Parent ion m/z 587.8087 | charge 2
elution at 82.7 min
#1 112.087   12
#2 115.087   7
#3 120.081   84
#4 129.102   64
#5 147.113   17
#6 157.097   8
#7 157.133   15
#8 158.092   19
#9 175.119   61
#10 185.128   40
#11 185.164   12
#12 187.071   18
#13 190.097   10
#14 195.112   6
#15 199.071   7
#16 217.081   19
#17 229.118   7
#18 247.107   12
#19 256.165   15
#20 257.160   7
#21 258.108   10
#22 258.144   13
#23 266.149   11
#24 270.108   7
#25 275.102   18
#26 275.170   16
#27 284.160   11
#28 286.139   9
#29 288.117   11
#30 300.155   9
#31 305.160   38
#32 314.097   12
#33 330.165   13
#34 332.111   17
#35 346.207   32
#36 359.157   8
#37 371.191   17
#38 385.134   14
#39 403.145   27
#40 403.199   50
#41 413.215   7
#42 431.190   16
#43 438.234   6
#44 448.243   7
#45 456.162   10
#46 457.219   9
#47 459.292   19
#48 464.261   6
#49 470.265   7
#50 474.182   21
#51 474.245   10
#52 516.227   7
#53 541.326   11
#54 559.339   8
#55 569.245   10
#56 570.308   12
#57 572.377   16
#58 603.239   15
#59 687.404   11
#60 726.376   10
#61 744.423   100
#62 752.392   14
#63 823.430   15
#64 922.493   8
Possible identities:
#1 [Gln->pyro-Glu]-QYGVGDILAQK | 99%
Mods: cyclisation to pyroglutamate on the N-terminus
Molecular formula: C53H83N13O17
Calculated mass: 1173.6030 Da
Precursor error: -0.1 ppm
Intensity explained: 36%
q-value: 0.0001
Taxon: Marchantia polymorpha
Measured neutral mass: 1173.603 Da
Residues the ladder does not order: Q1-Y2, G3-V4
Peaks accounted for:
#1 112.087   12 = unassigned
#2 115.087   7 = unassigned
#3 120.081   84 = unassigned
#4 129.102   64 = y1-H2O
#5 147.113   17 = y1
#6 157.097   8 = unassigned
#7 157.133   15 = unassigned
#8 158.092   19 = unassigned
#9 175.119   61 = unassigned
#10 185.128   40 = unassigned
#11 185.164   12 = unassigned
#12 187.071   18 = unassigned
#13 190.097   10 = unassigned
#14 195.112   6 = unassigned
#15 199.071   7 = unassigned
#16 217.081   19 = unassigned
#17 229.118   7 = unassigned
#18 247.107   12 = a2
#19 256.165   15 = unassigned
#20 257.160   7 = y2-H2O
#21 258.108   10 = unassigned
#22 258.144   13 = y2-NH3
#23 266.149   11 = unassigned
#24 270.108   7 = unassigned
#25 275.102   18 = b2
#26 275.170   16 = y2
#27 284.160   11 = unassigned
#28 286.139   9 = int GDI
#29 288.117   11 = unassigned
#30 300.155   9 = unassigned
#31 305.160   38 = unassigned
#32 314.097   12 = unassigned
#33 330.165   13 = unassigned
#34 332.111   17 = unassigned
#35 346.207   32 = y3
#36 359.157   8 = unassigned
#37 371.191   17 = unassigned
#38 385.134   14 = unassigned
#39 403.145   27 = unassigned
#40 403.199   50 = a4
#41 413.215   7 = unassigned
#42 431.190   16 = b4
#43 438.234   6 = unassigned
#44 448.243   7 = unassigned
#45 456.162   10 = unassigned
#46 457.219   9 = unassigned
#47 459.292   19 = y4
#48 464.261   6 = unassigned
#49 470.265   7 = unassigned
#50 474.182   21 = unassigned
#51 474.245   10 = unassigned
#52 516.227   7 = unassigned
#53 541.326   11 = unassigned
#54 559.339   8 = unassigned
#55 569.245   10 = unassigned
#56 570.308   12 = unassigned
#57 572.377   16 = y5
#58 603.239   15 = b6
#59 687.404   11 = y6
#60 726.376   10 = unassigned
#61 744.423   100 = y7
#62 752.392   14 = unassigned
#63 823.430   15 = unassigned
#64 922.493   8 = unassigned
Likely co-fragmented peptide: VIEAGANALVAGSAVYGAK/3 at m/z 587.66, with 438.234 [y4] | 726.376 [b8] | 752.392 [y8] | 823.430 [y9] | 922.493 [y10]

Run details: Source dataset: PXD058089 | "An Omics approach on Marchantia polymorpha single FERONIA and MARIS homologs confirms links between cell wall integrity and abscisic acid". This one is from Marchantia polymorpha. The sample: run type: fraction series; material: thallus with rhizoids; pooled conditions: Tak-1, Tak-2, Mpfer-1, Mpmri-1; extract: strong cation exchange fractionation; fraction: SCX fraction 5. The protease here was trypsin. How were the spectra acquired? On Q Exactive Plus, using HCD.